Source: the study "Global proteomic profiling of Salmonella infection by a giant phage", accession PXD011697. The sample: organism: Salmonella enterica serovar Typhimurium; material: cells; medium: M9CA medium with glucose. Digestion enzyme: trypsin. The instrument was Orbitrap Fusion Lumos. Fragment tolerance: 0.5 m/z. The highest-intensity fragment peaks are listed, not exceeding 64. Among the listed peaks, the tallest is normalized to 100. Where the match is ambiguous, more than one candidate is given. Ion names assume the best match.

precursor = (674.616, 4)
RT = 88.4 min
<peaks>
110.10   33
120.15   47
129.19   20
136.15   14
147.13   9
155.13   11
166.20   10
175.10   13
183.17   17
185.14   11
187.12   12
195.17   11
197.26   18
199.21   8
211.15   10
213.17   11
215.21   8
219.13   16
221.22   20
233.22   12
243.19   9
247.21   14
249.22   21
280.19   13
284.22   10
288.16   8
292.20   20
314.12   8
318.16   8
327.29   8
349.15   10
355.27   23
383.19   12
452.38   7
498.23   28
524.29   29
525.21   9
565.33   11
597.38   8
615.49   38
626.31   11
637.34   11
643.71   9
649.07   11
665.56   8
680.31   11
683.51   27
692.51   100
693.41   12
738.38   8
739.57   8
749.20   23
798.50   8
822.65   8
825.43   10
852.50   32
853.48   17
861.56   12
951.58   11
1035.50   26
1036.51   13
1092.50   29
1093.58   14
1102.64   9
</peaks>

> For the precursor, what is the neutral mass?
Applying (m/z − 1.00728) × 4 yields 2694.435 Da.

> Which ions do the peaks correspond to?
175.10 y1 +R, 524.29 y4 +GYE, 637.34 y5 +L, 738.38 y6 +T, 825.43 y7 +S, 1035.50 y9 +PL, 1092.50 y10 +G, 643.71 y12(2+) +GH, 692.51 y13(2+) +P, 749.20 y14(2+) +I, 355.27 b3 +KLL, 452.38 b4 +P, 565.33 b5 +L, 852.50 b8 +GDD, 951.58 b9 +V, 683.51 y13-H2O(2+), 327.29 a3, 615.49 y17(3+) or y11(2+), 110.10 H immonium, 120.15 F immonium, 136.15 Y immonium, 525.21 y4 13C, 853.48 b8 13C, 1036.51 y9 13C, 1093.58 y10 13C

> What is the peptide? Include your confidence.
#1 KLLPLGDDVTFIPGHGPLSTLGYER - almost certain, 99%

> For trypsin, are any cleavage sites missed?
1, C-terminal to K1.

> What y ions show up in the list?
y1, y4, y5, y6, y7, y9, y10, y12, y13 and y14.